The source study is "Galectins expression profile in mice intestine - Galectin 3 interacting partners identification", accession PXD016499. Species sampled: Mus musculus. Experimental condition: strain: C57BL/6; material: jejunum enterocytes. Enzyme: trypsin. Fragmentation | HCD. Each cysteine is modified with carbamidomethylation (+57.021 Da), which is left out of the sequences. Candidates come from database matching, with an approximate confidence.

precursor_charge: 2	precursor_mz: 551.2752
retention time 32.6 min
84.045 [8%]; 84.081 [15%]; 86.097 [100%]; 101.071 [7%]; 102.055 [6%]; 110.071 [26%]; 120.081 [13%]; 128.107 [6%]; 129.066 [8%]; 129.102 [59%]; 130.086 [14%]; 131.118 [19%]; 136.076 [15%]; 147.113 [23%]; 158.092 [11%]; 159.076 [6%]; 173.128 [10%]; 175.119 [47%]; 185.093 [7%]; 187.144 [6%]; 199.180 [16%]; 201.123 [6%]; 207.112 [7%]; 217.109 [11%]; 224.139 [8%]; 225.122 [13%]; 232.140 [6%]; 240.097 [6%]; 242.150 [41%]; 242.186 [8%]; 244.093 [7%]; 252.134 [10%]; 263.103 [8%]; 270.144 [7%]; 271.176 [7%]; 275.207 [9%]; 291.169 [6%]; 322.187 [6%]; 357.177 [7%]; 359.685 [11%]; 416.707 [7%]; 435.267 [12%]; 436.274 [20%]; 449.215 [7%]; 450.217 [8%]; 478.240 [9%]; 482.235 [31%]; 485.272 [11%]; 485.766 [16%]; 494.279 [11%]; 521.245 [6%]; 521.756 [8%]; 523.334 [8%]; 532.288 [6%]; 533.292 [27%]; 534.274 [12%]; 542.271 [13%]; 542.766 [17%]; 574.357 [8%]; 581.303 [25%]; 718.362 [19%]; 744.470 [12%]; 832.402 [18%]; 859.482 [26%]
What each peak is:
L/I immonium: 86.097
y1: 175.119
a2: 242.150
y4: 482.235
H immonium: 110.071
y5: 581.303
y6: 718.362
y7: 832.402
parent-NH3++: 542.766
Y immonium: 136.076
parent-H2O++: 542.271
y1-NH3: 158.092
y6++: 359.685
b2-H2O: 252.134
a1: 129.066
b2: 270.144
y7++: 416.707
y2: 232.140
b4: 521.245
Candidates, best first: {"[Acetyl]-NLNHVSYGR": "85%", "other": "15%"}
PTMs: acetylation on the N-terminus
Elemental formula: C47H72N16O15
Monoisotopic mass: 1100.5363 Da
Precursor error: -0.4 ppm
Cleavages seen: 6 of 8
Source protein: Glutamate dehydrogenase 1, mitochondrial (Glud1, P26443)
Protein positions: 445-453
Organism: Mus musculus
Stretches of unproven order: N1-L2, S6-Y7